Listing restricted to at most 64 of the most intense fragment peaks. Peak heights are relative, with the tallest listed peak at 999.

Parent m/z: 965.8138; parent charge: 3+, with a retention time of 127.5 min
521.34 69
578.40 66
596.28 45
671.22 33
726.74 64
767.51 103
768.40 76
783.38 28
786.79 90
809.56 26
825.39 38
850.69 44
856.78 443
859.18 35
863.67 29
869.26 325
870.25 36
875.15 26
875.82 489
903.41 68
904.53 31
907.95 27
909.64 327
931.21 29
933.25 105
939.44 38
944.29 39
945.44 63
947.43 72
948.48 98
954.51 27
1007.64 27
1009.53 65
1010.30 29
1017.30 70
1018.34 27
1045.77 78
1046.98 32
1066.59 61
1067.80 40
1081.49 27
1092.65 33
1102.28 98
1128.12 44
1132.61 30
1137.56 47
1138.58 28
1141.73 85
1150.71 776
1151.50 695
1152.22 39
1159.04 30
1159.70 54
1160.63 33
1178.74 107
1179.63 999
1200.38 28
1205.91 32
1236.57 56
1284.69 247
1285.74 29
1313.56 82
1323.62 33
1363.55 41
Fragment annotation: [(671.22, "y7"), (825.39, "y9 +GP"), (1009.53, "y11 +PS"), (1066.59, "y12 +G"), (1137.56, "y13 +A"), (1323.62, "y15 +GE"), (869.26, "y19^2"), (933.25, "y21^2 +GA"), (1102.28, "y25^2"), (1150.71, "y26^2 +P"), (767.51, "y26^3"), (1178.74, "y27^2 +G"), (856.78, "y29^3 +PI"), (875.82, "y30^3 +G"), (596.28, "b7"), (1159.70, "b14"), (521.34, "b6-H2O"), (578.40, "b7-H2O"), (786.79, "b18^2 or y27^3"), (1141.73, "y26-H2O^2 or b14-H2O"), (1138.58, "y13+i"), (1160.63, "b14+i")]
Plausible peptides:
  GLTGPIGPP[Oxidation]GPAGAP[Oxidation]GDKGEAGPSGPP[Oxidation]GPTGAR (65%)
Precursor neutral mass: 2894.420 Da

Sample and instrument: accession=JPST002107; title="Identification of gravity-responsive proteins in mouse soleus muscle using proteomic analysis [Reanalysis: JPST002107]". Species: Mus musculus. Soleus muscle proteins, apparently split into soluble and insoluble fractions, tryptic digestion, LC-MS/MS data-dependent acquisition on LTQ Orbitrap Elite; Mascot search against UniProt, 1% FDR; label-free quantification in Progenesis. Digestion enzyme: trypsin. The mass spectrometer was LTQ Orbitrap Elite. Low-resolution MS/MS; allow 0.5 m/z on fragment masses.